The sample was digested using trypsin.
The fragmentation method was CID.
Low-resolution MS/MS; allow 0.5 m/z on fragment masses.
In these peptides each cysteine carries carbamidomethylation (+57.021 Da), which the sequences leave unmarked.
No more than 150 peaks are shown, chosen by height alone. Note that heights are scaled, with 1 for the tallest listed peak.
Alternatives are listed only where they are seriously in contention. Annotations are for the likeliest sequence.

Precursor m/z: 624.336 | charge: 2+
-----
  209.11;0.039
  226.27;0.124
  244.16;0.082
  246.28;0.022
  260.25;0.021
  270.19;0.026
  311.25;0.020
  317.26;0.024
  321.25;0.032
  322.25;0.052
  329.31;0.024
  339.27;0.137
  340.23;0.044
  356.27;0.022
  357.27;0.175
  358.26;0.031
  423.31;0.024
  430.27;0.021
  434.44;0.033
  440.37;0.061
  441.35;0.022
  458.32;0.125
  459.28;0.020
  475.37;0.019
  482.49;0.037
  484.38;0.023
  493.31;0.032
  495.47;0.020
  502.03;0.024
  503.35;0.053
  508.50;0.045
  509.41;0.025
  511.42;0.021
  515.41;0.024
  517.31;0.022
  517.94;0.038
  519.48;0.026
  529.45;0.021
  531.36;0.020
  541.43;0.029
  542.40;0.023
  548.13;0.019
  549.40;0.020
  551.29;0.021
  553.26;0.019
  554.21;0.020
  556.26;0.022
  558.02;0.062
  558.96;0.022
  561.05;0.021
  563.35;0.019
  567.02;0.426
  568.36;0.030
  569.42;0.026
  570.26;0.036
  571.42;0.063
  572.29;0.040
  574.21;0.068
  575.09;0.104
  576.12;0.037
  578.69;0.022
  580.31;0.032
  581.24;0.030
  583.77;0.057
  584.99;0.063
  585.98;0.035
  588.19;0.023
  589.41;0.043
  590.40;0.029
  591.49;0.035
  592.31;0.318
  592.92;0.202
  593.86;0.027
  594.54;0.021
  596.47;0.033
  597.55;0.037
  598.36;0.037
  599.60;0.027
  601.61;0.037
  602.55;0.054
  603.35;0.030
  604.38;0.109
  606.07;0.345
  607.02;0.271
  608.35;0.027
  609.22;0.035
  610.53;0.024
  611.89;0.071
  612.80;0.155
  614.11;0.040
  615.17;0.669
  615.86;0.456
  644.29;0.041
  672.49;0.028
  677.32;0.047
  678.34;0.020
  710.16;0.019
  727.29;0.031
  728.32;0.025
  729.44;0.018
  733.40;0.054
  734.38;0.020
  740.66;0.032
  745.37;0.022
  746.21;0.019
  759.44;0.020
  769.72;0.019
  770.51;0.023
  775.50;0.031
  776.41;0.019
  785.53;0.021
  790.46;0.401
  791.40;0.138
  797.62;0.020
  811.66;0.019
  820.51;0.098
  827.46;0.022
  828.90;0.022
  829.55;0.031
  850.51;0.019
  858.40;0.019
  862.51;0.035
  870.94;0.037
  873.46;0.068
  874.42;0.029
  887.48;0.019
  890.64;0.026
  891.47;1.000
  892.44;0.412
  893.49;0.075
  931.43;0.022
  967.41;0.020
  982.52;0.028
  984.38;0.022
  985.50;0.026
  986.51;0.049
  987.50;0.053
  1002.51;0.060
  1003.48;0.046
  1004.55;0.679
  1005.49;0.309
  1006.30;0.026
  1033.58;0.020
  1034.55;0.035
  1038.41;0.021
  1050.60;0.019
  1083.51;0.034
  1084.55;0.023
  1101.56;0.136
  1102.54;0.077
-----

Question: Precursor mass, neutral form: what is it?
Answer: From (m/z − 1.00728) × 2 we get 1246.657 Da.

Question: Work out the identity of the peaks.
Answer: 226.27 b2-H2O+, 244.16 b2+, 246.28 y2+, 317.26 y3+, 329.31 a3+, 339.27 b3-H2O+, 357.27 b3+, 358.26 b3+ iso1, 430.27 a4+, 440.37 b4-H2O+, 458.32 b4+, 459.28 b4+ iso1, 503.35 y4+, 567.02 y10++, 604.38 y5+, 615.17 precursor-H2O++, 644.29 b6+, 733.40 y6+, 734.38 y6+ iso1, 745.37 b7+, 790.46 y7+, 791.40 y7+ iso1, 873.46 y8-H2O+, 891.47 y8+, 892.44 y8+ iso1, 931.43 b8+, 985.50 b9-NH3+, 986.51 y9-H2O+, 987.50 y9-NH3+, 1002.51 b9+, 1003.48 b9+ iso1, 1004.55 y9+, 1005.49 y9+ iso1, 1101.56 b10+, 1102.54 b10+ iso1

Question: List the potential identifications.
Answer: DKLTGETWAVK 0.99

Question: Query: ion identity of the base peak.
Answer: m/z 891.47 is labelled y8+, which refers to the last 8 residues (TGETWAVK), charge 1+.

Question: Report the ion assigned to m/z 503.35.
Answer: The identity of the m/z 503.35 peak is y4+: the last 4 residues (WAVK), charge 1+.